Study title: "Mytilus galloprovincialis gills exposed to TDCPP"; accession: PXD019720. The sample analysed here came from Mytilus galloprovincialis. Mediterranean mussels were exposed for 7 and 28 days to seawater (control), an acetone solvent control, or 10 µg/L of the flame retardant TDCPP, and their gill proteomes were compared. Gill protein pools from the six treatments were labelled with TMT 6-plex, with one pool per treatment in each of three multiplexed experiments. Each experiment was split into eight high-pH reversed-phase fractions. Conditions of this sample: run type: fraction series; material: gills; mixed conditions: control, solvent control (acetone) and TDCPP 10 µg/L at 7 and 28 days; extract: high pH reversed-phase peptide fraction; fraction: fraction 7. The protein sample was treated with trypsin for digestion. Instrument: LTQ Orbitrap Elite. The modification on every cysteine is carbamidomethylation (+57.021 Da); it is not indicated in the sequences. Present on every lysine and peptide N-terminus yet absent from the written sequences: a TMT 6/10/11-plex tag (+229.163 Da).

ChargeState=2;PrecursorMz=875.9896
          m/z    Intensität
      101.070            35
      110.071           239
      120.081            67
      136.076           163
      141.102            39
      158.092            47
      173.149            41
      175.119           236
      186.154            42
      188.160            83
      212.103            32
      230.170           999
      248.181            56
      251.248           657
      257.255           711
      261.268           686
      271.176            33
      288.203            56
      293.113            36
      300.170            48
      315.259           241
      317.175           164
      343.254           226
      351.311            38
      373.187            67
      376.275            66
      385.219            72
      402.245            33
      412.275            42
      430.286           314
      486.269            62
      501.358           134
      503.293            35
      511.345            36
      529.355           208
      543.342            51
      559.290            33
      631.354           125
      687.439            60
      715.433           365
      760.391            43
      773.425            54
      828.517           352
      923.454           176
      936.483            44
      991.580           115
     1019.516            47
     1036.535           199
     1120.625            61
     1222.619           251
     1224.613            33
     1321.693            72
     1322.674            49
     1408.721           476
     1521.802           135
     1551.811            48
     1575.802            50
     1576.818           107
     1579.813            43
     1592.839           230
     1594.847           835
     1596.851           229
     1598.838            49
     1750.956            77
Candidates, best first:
- ISVWLYEQTNLR [0.99]
PTMs: only the fixed ones; Theoretical neutral mass: 1749.9617 Da; Mass error: +1.7 ppm; Backbone bonds with an ion: 11 of 11; Precursor neutral mass: 1749.965 Da
What each peak is:
m/z 101.070: immonium Q
m/z 136.076: immonium Y
m/z 158.092: y1-NH3
m/z 175.119: y1
m/z 230.170: cleaved tag
m/z 271.176: y2-NH3
m/z 288.203: y2
m/z 293.113: int YE
m/z 300.170: int WL
m/z 315.259: a1
m/z 343.254: b1
m/z 373.187: int SVW
m/z 385.219: y3-NH3
m/z 402.245: y3
m/z 412.275: b2-H2O
m/z 430.286: b2
m/z 486.269: y4-NH3
m/z 501.358: a3
m/z 503.293: y4
m/z 511.345: b3-H2O
m/z 529.355: b3
m/z 631.354: y5
m/z 687.439: a4
m/z 715.433: b4
m/z 760.391: y6
m/z 828.517: b5
m/z 923.454: y7
m/z 991.580: b6
m/z 1019.516: y8-NH3
m/z 1036.535: y8
m/z 1120.625: b7
m/z 1222.619: y9
m/z 1321.693: y10
m/z 1408.721: y11